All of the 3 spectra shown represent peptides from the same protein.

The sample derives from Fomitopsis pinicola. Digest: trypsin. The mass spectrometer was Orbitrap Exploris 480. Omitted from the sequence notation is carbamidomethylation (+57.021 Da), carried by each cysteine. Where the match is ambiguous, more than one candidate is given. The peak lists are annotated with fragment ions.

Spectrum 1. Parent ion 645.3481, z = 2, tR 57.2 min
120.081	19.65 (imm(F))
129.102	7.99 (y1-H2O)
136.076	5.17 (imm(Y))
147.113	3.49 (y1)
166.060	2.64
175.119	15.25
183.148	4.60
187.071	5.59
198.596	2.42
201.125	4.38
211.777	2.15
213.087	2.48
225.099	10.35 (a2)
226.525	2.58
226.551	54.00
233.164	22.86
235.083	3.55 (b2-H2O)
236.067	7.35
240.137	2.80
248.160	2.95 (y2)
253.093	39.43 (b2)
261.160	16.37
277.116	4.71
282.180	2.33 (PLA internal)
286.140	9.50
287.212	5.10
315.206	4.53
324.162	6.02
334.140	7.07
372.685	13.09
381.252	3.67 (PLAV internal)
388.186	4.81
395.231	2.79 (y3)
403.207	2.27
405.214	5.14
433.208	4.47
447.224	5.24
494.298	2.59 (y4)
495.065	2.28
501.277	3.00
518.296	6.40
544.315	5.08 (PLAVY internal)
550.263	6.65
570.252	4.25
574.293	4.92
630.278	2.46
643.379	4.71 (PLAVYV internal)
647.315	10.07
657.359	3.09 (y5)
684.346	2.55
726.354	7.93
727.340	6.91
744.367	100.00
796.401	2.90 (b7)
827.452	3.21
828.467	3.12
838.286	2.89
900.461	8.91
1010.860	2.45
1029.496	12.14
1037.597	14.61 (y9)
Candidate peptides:
* DHPLAVYVFTK (confidence 99%)
Another precursor seems to contribute: LFEGVPPPYDR, charge 2, m/z 645.33; its peaks: y1 175.119, b2 261.160, b4 447.224, y4 550.263, y5 647.315, y6 744.367, y8 900.461, y9 1029.496

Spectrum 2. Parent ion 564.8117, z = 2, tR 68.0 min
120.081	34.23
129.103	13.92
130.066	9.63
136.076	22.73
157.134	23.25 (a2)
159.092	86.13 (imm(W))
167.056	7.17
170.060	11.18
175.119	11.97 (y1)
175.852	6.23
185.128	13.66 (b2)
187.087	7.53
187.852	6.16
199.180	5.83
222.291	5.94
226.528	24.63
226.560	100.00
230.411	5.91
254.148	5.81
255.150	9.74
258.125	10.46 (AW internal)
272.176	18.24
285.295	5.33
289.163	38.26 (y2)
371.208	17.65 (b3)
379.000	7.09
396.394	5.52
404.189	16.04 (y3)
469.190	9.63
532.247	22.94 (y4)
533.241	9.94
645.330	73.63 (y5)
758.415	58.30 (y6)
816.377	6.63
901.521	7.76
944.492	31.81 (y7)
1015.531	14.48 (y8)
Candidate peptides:
* LAWLLQDNR (confidence 99%)

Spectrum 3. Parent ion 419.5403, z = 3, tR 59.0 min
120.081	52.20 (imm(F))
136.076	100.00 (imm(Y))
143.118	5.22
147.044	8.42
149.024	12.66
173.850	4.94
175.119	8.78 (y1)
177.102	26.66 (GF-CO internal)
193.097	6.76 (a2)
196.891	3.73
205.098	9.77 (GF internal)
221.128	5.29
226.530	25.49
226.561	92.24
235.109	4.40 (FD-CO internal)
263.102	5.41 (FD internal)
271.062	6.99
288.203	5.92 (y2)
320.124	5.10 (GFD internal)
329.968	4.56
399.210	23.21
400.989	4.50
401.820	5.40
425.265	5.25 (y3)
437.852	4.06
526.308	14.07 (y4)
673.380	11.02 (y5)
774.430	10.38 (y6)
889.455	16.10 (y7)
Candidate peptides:
* YGFDTFTHLR (confidence 99%)

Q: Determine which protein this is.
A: Aldehyde dehydrogenase (FOMPIDRAFT_1055749, S8F429, Fomitopsis schrenkii).

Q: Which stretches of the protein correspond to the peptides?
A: LAWLLQDNR (41-49), DHPLAVYVFTK (371-381), YGFDTFTHLR (429-438).

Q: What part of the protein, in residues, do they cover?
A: In residues: 30 of 496, or 6%.